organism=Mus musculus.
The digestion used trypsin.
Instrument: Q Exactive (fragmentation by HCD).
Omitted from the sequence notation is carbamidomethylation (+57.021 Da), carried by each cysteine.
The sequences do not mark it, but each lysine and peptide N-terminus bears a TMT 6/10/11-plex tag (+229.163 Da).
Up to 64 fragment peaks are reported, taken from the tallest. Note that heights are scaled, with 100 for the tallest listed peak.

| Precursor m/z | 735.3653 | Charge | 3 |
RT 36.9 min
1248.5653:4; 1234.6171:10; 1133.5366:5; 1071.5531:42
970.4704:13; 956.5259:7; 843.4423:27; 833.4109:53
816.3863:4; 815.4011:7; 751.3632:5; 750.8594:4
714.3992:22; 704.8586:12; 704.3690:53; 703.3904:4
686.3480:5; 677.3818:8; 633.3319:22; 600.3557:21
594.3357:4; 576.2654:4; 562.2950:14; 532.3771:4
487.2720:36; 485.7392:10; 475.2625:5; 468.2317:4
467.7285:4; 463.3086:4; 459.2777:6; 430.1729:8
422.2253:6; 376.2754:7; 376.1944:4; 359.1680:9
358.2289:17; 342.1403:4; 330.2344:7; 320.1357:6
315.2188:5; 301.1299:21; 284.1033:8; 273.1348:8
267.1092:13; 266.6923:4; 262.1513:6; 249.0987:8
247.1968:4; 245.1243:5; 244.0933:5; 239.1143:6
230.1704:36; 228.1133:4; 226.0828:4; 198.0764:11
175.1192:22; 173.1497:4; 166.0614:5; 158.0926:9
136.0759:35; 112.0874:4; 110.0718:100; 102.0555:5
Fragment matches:
- 102.0555: imm E
- 110.0718: imm H
- 112.0874: imm R-17
- 136.0759: imm Y
- 158.0926: y(1)-17
- 175.1192: y(1)
- 226.0828: int NE-18
- 230.1704: tag ion
- 239.1143: int HE-28
- 244.0933: int NE
- 245.1243: y(2)-17
- 249.0987: int HE-18
- 262.1513: y(2)
- 267.1092: int HE
- 273.1348: y(5)-17(2+)
- 301.1299: int YH
- 330.2344: a(1)
- 358.2289: b(1)
- 359.1680: y(3)-17
- 376.1944: y(3)
- 430.1729: int YHE
- 459.2777: a(2)
- 475.2625: y(4)
- 485.7392: y(9)(2+)
- 487.2720: b(2)
- 562.2950: y(5)
- 600.3557: b(3)
- 633.3319: y(6)
- 686.3480: b(9)(2+)
- 704.3690: y(7)
- 714.3992: b(4)
- 750.8594: b(10)(2+)
- 751.3632: b(10)(2+) iso1
- 815.4011: y(8)-18
- 816.3863: y(8)-17
- 833.4109: y(8)
- 843.4423: b(5)
- 956.5259: b(6)
- 970.4704: y(9)
- 1071.5531: b(7)
- 1133.5366: y(10)
- 1234.6171: b(8)
- 1248.5653: y(11)
Sequence: QELNELDYHEAASVNSR
Confidence: 0.99
Other candidates: none close
Calculated monoisotopic mass: 2203.0708 Da
Intensity explained: 86%
Cleavages seen: 16 of 16
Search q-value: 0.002
Protein: Alpha-actinin-3 (Actn3, O88990)
Position in protein: 472-488
Taxon: Mus musculus
Precursor neutral mass: 2203.074 Da
Peptide ends: one end was not made by the enzyme
Residues whose order the peaks leave open: none